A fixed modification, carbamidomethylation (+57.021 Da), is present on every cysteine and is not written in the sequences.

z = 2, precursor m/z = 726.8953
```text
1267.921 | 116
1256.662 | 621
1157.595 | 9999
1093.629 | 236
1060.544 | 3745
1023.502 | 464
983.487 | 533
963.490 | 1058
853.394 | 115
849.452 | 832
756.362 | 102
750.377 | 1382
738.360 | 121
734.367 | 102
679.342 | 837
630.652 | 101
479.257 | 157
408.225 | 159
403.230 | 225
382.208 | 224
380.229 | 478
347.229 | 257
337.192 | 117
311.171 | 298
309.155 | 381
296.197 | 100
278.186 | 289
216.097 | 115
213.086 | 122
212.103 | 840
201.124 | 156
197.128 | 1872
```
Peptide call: VPVPPNVAFELDR
Confidence: confident
Modified residues: none; Bonds covered: 8 of 12; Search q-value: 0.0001; Source protein: Rho guanine nucleotide exchange factor 1 (ARHGEF1, Q92888)
Labelled peaks: 197.128 b2 | 212.103 internal-PN | 278.186 b3-H2O | 296.197 b3 | 309.155 internal-PPN | 311.171 internal-PNV | 382.208 internal-PNVA | 403.230 y3 | 408.225 internal-VPPN | 679.342 y5 | 750.377 y6 | 849.452 y7 | 963.490 y8 | 1060.544 y9 | 1157.595 y10 | 1256.662 y11

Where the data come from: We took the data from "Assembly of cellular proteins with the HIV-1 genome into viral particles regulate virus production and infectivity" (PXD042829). In terms of species, the sample is from Homo sapiens. Digestion: trypsin. Data were collected on Q Exactive. Fragments with a clear isotope pattern were recalculated as singly charged ions.